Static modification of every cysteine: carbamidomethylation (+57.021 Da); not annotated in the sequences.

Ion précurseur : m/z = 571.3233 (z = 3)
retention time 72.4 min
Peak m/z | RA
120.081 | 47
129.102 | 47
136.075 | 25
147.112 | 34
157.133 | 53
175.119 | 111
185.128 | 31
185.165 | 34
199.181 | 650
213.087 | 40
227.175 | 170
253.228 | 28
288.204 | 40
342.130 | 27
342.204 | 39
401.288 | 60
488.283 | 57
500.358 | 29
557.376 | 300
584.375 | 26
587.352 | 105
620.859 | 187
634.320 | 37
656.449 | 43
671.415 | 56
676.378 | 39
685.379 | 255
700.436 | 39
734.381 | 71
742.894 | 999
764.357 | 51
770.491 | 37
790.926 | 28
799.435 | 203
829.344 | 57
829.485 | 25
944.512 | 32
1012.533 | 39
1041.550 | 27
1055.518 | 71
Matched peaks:
147.112 y1 +K
488.283 y4 +NQV
587.352 y5 +V
700.436 y6 +I
829.485 y7 +E
944.512 y8 +D
1041.550 y9 +P
584.375 b6
671.415 b7 +S
1012.533 b10 +PDE
129.102 y1-18
342.204 y6-17^2+
Possible peptides:
  KALTGLSPDEIVNQVK - probable
Matched intensity: 12% | Cleavages seen: 8 of 15 | Precursor neutral mass: 1710.948 Da | Order not shown by the fragments: K1-L6, N13-V15
Apparently also in the isolation window: LLDEGRAGENVGVLLR/3 at m/z 570.99, with y1 175.119, b2 227.175, y2 288.204, y3 401.288, y4 500.358, y5 557.376, y6 656.449, y7 770.491, b10 1055.518

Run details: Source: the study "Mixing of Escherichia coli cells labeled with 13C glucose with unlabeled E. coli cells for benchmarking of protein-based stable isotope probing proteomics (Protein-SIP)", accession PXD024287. Sample source (organism): Escherichia coli. Sample conditions: strain: K-12; material: cell pellet; medium: M9 minimal medium with glucose. Protease: trypsin. Recorded with HCD fragmentation (instrument: Q Exactive Plus).